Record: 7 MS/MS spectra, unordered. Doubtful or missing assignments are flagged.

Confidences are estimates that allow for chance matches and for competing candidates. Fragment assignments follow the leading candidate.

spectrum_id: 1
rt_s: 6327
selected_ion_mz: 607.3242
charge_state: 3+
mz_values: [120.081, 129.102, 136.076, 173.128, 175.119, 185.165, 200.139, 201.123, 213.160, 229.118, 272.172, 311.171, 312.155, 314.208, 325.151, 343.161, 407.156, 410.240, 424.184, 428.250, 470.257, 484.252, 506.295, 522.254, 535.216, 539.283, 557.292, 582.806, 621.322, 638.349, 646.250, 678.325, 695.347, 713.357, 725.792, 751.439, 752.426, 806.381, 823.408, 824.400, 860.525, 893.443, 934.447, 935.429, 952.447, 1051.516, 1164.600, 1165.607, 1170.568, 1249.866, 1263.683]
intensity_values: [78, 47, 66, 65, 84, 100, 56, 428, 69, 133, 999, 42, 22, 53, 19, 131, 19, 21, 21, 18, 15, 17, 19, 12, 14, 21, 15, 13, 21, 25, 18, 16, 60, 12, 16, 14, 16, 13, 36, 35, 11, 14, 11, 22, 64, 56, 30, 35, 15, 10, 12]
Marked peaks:
- 175.119: y1+ +R
- 272.172: y2+ +P
- 484.252: y4+ +PD
- 695.347: y6+ +QT[-18.0106]
- 823.408: y7+ +Q
- 952.447: y8+ +E
- 1051.516: y9+ +V
- 1164.600: y10+ +L
- 582.806: y10++
- 229.118: b2+ +DL
- 343.161: b3+ +N
- 557.292: b5+ +LT
- 678.325: y6-NH3+
- 806.381: y7-NH3+
- 935.429: y8-NH3+
- 325.151: b3-H2O+
- 539.283: b5-H2O+
- 638.349: b6-H2O+
- 751.439: b7-H2O+
- 201.123: a2+
- 185.165: internal-VL-CO
- 213.160: internal-VL
- 314.208: internal-LTV
- 424.184: internal-QT[-18.0106]PD
- 428.250: internal-NLTV
- 470.257: internal-LVEQ
- 1165.607: y10+ isotope
Proposed sequence: DLNLTVLVEQQT[-18.0106]PDPR
Reliability: 0.75
Other contenders: DLNLTVLVE[-18.0106]QQTPDPR (confidence 0.05)
The fragments leave the site open.

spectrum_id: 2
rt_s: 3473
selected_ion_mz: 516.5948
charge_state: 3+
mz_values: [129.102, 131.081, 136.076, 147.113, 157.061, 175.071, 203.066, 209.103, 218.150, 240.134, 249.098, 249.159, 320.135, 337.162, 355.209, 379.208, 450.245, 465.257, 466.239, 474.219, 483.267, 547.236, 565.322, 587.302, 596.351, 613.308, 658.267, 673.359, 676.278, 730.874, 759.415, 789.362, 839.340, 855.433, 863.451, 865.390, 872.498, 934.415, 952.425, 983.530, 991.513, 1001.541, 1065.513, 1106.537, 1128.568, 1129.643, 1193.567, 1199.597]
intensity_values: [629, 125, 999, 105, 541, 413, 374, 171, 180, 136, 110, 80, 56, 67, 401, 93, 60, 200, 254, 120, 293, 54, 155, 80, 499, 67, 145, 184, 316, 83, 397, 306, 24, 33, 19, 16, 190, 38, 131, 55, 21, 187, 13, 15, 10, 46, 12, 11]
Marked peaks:
- 147.113: y1+ +K
- 218.150: y2+ +A
- 355.209: y3+ +H
- 483.267: y4+ +Q
- 596.351: y5+ +I
- 759.415: y6+ +Y
- 872.498: y7+ +L
- 1001.541: y8+ +E
- 1129.643: y9+ +K
- 565.322: y9++
- 673.359: y11++ +SE
- 730.874: y12++ +D
- 203.066: b2+ +SD
- 547.236: b5+ +SEK
- 676.278: b6+ +E
- 789.362: b7+ +L
- 952.425: b8+ +Y
- 1065.513: b9+ +I
- 1193.567: b10+ +Q
- 129.102: y1-H2O+
- 465.257: y4-H2O+
- 466.239: y4-NH3+
- 983.530: y8-H2O+
- 658.267: b6-H2O+
- 934.415: b8-H2O+
- 175.071: a2+
- 209.103: internal-HA
- 337.162: internal-QHA
- 379.208: internal-IQH
- 450.245: internal-IQHA
- 474.219: internal-SEKE
- 136.076: Y immonium
Proposed sequence: SDSEKELYIQHAK
Reliability: 0.99
Molecular formula: C67H106N18O24
Precursor mass error: -0.1 ppm
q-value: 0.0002

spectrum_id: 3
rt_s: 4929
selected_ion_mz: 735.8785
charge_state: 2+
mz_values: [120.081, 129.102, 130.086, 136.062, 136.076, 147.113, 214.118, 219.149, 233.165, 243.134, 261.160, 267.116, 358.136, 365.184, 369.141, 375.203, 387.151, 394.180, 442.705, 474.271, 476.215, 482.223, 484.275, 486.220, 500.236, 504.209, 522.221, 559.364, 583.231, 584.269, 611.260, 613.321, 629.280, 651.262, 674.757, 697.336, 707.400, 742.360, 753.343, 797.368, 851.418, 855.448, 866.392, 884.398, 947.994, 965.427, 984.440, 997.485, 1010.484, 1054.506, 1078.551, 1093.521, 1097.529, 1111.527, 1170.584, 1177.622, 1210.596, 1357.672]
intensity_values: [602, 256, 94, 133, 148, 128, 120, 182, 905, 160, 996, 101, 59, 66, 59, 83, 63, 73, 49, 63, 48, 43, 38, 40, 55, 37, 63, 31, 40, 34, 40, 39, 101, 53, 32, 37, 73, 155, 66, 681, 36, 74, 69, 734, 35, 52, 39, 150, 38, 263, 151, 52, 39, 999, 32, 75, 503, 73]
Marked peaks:
- 147.113: y1+ +K
- 797.368: y7+
- 884.398: y8+ +S
- 442.705: y8++
- 997.485: y9+ +L
- 1054.506: y10+ +G
- 1111.527: y11+ +G
- 1210.596: y12+ +V
- 1357.672: y13+ +F
- 261.160: b2+ +IF
- 474.271: b5+ +VGG
- 129.102: y1-H2O+
- 130.086: y1-NH3+
- 866.392: y8-H2O+
- 1093.521: y11-H2O+
- 233.165: a2+
- 214.118: internal-VGG
- 522.221: internal-PDT[-18.0106]PE
- 651.262: internal-PDT[-18.0106]PEE
- 120.081: F immonium
Proposed sequence: IFVGGLSPDT[-18.0106]PEEK
Reliability: 0.30
Other contenders: IFVGGLSPD[-18.0106]TPEEK (confidence 0.25); IFVGGLSPDTPE[-18.0106]EK (confidence 0.15); IFVGGLSPDTPEE[-18.0106]K (confidence 0.15)
The fragments leave the site open.

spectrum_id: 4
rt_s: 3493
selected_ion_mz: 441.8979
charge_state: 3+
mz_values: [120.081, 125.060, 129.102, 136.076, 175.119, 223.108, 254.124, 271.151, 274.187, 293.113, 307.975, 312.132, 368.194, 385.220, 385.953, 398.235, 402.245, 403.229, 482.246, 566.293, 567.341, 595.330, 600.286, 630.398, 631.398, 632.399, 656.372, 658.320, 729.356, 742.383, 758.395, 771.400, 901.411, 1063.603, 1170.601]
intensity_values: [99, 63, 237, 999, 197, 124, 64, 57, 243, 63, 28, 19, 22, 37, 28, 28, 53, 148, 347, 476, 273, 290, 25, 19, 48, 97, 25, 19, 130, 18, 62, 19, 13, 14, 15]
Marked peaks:
- 175.119: y1+ +R
- 274.187: y2+ +V
- 403.229: y3+ +E
- 566.293: y4+ +Y
- 729.356: y5+ +Y
- 271.151: b2+ +NR
- 482.246: b4+ +PN
- 595.330: b5+ +L
- 758.395: b6+ +Y
- 385.220: y3-H2O+
- 254.124: b2-NH3+
- 293.113: internal-YE
- 136.076: Y immonium
Proposed sequence: NRPNLYYEVR
Reliability: 0.99
Molecular formula: C59H90N18O17
Precursor mass error: -1.0 ppm
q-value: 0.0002

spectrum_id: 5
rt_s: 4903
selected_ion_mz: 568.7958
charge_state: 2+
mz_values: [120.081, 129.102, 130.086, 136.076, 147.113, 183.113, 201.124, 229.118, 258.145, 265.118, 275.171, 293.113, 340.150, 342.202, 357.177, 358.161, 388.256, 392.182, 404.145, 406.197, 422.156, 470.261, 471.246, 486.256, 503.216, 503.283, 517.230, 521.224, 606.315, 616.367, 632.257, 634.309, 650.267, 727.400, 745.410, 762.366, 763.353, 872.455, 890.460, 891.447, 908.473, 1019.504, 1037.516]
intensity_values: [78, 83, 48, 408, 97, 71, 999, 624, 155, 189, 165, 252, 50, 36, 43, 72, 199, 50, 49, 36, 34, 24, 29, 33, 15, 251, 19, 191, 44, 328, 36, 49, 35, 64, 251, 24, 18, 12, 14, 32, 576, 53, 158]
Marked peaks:
- 147.113: y1+ +K
- 275.171: y2+ +Q
- 388.256: y3+ +L
- 503.283: y4+ +D
- 616.367: y5+ +I
- 745.410: y6+ +E
- 908.473: y7+ +Y
- 1037.516: y8+ +E
- 229.118: b2+ +VE
- 392.182: b3+ +Y
- 521.224: b4+ +E
- 634.309: b5+ +I
- 129.102: y1-H2O+
- 130.086: y1-NH3+
- 258.145: y2-NH3+
- 486.256: y4-NH3+
- 727.400: y6-H2O+
- 890.460: y7-H2O+
- 891.447: y7-NH3+
- 1019.504: y8-H2O+
- 503.216: b4-H2O+
- 201.124: a2+
- 606.315: a5+
- 265.118: internal-EY-CO
- 293.113: internal-EY
- 340.150: internal-EID-H2O
- 342.202: internal-IDL
- 357.177: internal-DLQ
- 358.161: internal-EID
- 404.145: internal-EYE-H2O
- 406.197: internal-YEI
- 422.156: internal-EYE
- 470.261: internal-IDLQ
- 471.246: internal-EIDL
- 136.076: Y immonium
Proposed sequence: VEYEIDLQK
Reliability: 0.99
Molecular formula: C51H81N11O18
Precursor mass error: +0.8 ppm
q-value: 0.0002

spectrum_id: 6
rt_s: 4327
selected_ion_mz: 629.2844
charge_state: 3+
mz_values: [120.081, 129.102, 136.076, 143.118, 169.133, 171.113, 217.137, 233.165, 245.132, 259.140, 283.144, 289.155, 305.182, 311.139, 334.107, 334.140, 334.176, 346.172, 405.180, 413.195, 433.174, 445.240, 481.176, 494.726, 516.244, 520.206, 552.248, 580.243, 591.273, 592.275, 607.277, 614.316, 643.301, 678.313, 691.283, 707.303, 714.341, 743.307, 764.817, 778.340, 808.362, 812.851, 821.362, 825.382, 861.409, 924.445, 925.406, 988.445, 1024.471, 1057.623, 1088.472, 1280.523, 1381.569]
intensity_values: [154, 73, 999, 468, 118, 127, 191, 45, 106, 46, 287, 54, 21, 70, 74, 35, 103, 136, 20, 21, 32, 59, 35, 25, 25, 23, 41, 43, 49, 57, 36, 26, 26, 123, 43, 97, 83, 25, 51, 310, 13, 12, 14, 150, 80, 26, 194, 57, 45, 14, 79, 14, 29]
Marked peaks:
- 305.182: y3+ +SAK
- 591.273: y6+ +GND
- 825.382: y8+ +PH
- 413.195: y8++
- 1280.523: y12+
- 1381.569: y13+ +T
- 691.283: y13++
- 764.817: y14++ +F
- 821.362: y15++ +L
- 245.132: b2+ +IM
- 129.102: y1-H2O+
- 516.244: y5-H2O+
- 808.362: y8-NH3+
- 812.851: y15-NH3++
- 217.137: a2+
- 120.081: F immonium
Proposed sequence: IMLFTN[-17.0265]EDNPHGNDSAK
Reliability: 0.20
Other contenders: IMLFTNEDN[-17.0265]PHGNDSAK (confidence 0.20)
The fragments leave the site open.

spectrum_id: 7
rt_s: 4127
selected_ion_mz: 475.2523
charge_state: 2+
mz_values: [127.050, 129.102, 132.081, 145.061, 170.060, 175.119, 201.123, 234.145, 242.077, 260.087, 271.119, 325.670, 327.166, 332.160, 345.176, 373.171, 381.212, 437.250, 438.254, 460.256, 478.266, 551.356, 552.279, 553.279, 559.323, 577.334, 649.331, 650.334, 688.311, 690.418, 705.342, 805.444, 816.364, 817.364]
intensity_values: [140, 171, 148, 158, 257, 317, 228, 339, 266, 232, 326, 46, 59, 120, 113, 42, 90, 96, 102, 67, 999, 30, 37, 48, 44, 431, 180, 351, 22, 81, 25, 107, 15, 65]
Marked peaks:
- 234.145: y2+ +SK
- 381.212: y3+ +F
- 478.266: y4+ +P
- 577.334: y5+ +V
- 690.418: y6+ +I
- 805.444: y7+ +D
- 145.061: b2+ +GS
- 260.087: b3+ +D
- 373.171: b4+ +I
- 129.102: y1-H2O+
- 460.256: y4-H2O+
- 559.323: y5-H2O+
- 127.050: b2-H2O+
- 242.077: b3-H2O+
- 345.176: a4+
- 332.160: internal-PFS
Proposed sequence: GSDIVPFSK
Reliability: 0.99
Molecular formula: C43H68N10O14
Precursor mass error: -1.7 ppm
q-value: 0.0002

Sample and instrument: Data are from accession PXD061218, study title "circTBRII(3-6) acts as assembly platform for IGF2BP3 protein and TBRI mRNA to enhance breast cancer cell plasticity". The biological material was derived from Homo sapiens. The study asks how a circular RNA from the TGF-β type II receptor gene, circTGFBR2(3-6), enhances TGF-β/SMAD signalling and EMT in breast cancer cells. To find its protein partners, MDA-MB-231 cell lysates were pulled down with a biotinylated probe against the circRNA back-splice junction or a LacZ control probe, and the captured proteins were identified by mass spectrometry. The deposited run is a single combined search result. The sample: strain: MDA-MB-231; material: cell lysate; extract: RNA pull-down with biotinylated antisense probe, on-bead tryptic digest. Proteins were digested with trypsin. Spectra were acquired by HCD fragmentation; the instrument was Orbitrap Exploris 480.